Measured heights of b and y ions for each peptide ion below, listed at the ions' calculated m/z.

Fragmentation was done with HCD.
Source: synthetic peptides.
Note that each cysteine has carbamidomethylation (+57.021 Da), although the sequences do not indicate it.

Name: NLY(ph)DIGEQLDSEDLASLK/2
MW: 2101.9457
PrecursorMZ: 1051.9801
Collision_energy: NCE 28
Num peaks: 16
228.134 31 b2
347.229 19 y3
418.266 16 y4
471.164 9 b3
531.350 7 y5
586.191 80 b4
699.275 18 b5
862.452 9 y8
977.479 40 y9
1013.398 7 b8
1090.563 31 y10
1218.621 31 y11
1347.664 16 y12
1404.685 100 y13
1517.769 20 y14
1632.796 17 y15

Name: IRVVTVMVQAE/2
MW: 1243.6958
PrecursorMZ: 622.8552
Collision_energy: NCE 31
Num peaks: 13
148.060 32 y1
219.098 44 y2
347.156 11 y3
400.247 14 b7(2+)
449.781 14 b8(2+)
468.329 10 b4
549.329 11 b10(2+)
569.377 9 b5
668.445 45 b6
799.486 100 b7
898.554 57 b8
1026.613 49 b9
1097.650 6 b10

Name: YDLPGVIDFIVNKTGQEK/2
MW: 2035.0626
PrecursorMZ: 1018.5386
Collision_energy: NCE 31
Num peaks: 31
147.113 3 y1
276.155 3 y2
279.098 21 b2
392.182 8 b3
461.235 8 y4
489.234 1 b4
546.256 4 b5
562.283 9 y5
582.325 1 y10(2+)
639.838 1 y11(2+)
645.324 9 b6
690.378 7 y6
696.380 5 y12(2+)
745.914 2 y13(2+)
758.408 3 b7
774.425 4 y14(2+)
804.421 19 y7
822.951 100 y15(2+)
873.435 1 b8
879.493 24 y16(2+)
903.489 26 y8
937.007 1 y17(2+)
1016.573 14 y9
1020.504 4 b9
1133.588 2 b10
1163.642 20 y10
1278.669 32 y11
1391.753 28 y12
1490.821 4 y13
1547.843 8 y14
1644.896 15 y15

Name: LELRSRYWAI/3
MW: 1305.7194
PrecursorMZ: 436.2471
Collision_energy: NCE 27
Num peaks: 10
132.102 26 y1
203.139 5 y2
243.134 5 b2
378.230 7 b6(2+)
459.761 8 b7(2+)
476.262 5 y7(2+)
532.804 47 y8(2+)
552.801 44 b8(2+)
588.320 100 b9(2+)
597.325 86 y9(2+)

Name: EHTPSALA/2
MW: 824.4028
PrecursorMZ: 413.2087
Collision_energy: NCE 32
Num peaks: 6
203.139 29 y2
267.109 72 b2
368.156 100 b3
552.241 16 b5
623.278 56 b6
736.362 7 b7

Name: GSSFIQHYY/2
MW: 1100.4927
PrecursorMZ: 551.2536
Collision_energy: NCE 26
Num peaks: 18
145.061 18 b2
182.081 49 y1
232.093 6 b3
345.145 16 y2
362.177 6 y5(2+)
379.161 12 b4
435.711 14 y6(2+)
460.717 2 b8(2+)
479.227 21 y7(2+)
482.203 51 y3
492.245 6 b5
522.743 6 y8(2+)
610.262 55 y4
723.346 100 y5
757.363 6 b7
870.414 49 y6
920.426 13 b8
957.446 42 y7

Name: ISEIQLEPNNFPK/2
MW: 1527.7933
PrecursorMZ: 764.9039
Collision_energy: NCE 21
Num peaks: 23
201.123 6 b2
244.166 26 y2
330.166 37 b3
391.234 6 y3
443.250 26 b4
505.277 2 y4
543.783 7 y9(2+)
571.309 34 b5
600.325 13 y10(2+)
619.320 2 y5
664.846 7 y11(2+)
684.393 26 b6
708.362 7 y12(2+)
716.373 100 y6
813.435 33 b7
845.415 57 y7
958.499 47 y8
1086.558 42 y9
1138.574 2 b10
1199.642 9 y10
1285.642 10 b11
1328.684 2 y11
1415.717 1 y12

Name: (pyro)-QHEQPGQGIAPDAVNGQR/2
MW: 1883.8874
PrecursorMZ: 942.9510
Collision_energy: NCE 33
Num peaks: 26
175.119 8 y1
249.098 80 b2
303.178 2 y2
360.199 8 y3
378.141 91 b3
474.242 13 y4
506.199 100 b4
573.310 6 y5
603.252 3 b5
644.347 52 y6
660.274 7 b6
690.355 5 y14(2+)
759.374 3 y7
788.332 8 b7
845.354 12 b8
856.427 56 y8
927.464 48 y9
958.438 6 b9
1029.475 5 b10
1040.548 10 y10
1097.570 39 y11
1225.628 5 y12
1282.650 11 y13
1379.703 89 y14
1507.761 2 y15
1636.804 1 y16

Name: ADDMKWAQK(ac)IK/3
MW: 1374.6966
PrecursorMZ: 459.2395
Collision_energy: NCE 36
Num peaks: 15
147.113 32 y1
187.071 36 b2
260.197 21 y2
302.098 16 b3
430.302 47 y3
472.290 21 y7(2+)
537.810 9 y8(2+)
558.361 26 y4
561.234 10 b5
595.324 4 y9(2+)
629.398 75 y5
652.837 3 y10(2+)
747.313 7 b6
815.477 100 y6
943.572 18 y7

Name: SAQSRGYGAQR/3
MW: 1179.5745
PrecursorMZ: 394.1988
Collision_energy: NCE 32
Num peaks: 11
159.076 15 b2
175.119 26 y1
303.178 6 y2
374.215 4 y3
431.236 16 y4
447.731 41 y8(2+)
511.760 100 y9(2+)
530.268 2 b5
547.279 33 y10(2+)
594.299 3 y5
651.321 13 y6